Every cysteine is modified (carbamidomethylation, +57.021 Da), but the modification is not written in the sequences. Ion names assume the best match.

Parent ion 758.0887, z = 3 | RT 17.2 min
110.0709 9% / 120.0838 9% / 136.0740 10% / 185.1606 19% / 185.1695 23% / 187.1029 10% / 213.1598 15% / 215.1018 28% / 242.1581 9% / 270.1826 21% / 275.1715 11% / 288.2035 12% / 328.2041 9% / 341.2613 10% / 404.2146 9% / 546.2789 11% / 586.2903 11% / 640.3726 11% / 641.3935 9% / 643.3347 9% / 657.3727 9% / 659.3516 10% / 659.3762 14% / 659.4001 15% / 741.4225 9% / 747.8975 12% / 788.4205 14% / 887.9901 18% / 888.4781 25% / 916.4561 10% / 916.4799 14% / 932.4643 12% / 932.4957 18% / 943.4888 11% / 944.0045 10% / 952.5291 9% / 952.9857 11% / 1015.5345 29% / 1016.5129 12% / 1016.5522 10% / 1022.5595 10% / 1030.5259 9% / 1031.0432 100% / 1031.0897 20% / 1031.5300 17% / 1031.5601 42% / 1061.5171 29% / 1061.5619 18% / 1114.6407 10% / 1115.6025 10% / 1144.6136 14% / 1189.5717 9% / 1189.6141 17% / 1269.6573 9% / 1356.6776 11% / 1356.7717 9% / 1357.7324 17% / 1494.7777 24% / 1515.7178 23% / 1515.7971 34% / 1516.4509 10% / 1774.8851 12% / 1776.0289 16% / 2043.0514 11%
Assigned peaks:
* 288.2035 = y2 +IR
* 546.2789 = y4 +EE
* 659.3762 = y5 +L
* 788.4205 = y6 +E
* 916.4799 = y7 +Q
* 1015.5345 = y8 +V
* 887.9901 = y15++
* 1030.5259 = y18++ +GVE
* 213.1598 = b2 +IV
* 270.1826 = b3 +G
* 1356.7717 = b13
* 943.4888 = y16-H2O++
* 944.0045 = y16-NH3++
* 2043.0514 = y18-NH3
* 110.0709 = imm H
Possible peptides: {"IVGVEPAIHNQVVQELEEIR": "90%"}
Mods: none; Elemental formula: C100H166N28O32; Explained intensity: 21%; Backbone bonds with an ion: 9 of 19

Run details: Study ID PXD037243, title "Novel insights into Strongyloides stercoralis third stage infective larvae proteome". Sample: Strongyloides stercoralis. The study characterises the proteome of Strongyloides stercoralis infective third-stage larvae (iL3) cultured from the stool of an infected person. Identified proteins were annotated by GO and InterPro terms and screened for low homology and predicted B-cell epitopes to propose serodiagnostic candidates. There is no comparison between conditions. The digest was prepared with trypsin. Instrument | TripleTOF 5600.